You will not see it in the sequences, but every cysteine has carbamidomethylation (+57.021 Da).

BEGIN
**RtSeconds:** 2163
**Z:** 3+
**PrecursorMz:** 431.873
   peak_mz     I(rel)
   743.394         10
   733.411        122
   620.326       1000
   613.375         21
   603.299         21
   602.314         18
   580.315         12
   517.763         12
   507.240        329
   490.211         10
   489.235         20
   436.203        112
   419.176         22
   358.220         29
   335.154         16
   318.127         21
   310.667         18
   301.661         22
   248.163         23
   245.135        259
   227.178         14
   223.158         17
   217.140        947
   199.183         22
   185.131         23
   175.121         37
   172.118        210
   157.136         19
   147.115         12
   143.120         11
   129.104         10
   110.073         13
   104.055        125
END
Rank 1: DGSGPYHYELR (0.90)
Mods: none; Theoretical neutral mass: 1292.5786 Da; Share of listed intensity explained: 2%; Cleavages seen: 3 of 10; Precursor neutral mass: 1292.597 Da; Stretches of unproven order: D1-S3, G4-H7, Y8-L10
Fragment ions: imm. H at 110.073, y1 at 175.121, y8^2+ at 517.763, y4 at 580.315

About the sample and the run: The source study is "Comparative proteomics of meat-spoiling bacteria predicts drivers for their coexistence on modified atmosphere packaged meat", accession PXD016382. Conditions of this sample: material: bacterial cells; medium: meat simulation medium; time: exponential growth phase. Protease: trypsin. Fragment spectra were generated by HCD and measured on Q Exactive HF-X.